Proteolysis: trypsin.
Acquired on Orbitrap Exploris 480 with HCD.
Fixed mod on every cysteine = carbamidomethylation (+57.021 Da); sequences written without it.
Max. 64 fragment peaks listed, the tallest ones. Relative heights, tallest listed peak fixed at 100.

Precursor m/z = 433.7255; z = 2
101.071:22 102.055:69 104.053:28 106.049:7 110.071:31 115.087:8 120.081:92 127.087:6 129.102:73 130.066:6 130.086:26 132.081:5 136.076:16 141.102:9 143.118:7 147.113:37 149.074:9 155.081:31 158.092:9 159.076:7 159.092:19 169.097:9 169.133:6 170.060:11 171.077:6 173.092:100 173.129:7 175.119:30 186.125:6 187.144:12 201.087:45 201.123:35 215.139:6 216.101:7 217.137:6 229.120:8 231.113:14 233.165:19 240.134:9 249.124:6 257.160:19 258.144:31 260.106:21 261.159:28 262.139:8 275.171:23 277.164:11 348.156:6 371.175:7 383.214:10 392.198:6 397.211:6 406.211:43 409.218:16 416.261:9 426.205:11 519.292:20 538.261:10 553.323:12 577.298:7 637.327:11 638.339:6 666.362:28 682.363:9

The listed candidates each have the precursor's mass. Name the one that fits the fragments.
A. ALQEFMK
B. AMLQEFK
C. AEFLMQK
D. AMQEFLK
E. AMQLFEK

Option: C; peptide: AEFLMQK.

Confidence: firm, 98%
Fragment assignments:
* 147.113 = y1
* 275.171 = y2
* 406.211 = y3
* 519.292 = y4
* 666.362 = y5
* 201.087 = b2
* 348.156 = b3
* 129.102 = y1-H2O
* 130.086 = y1-NH3
* 257.160 = y2-H2O
* 258.144 = y2-NH3
* 173.092 = a2
* 392.198 = internal-FLM
* 101.071 = imm(Q)
* 102.055 = imm(E)
* 104.053 = imm(M)
* 120.081 = imm(F)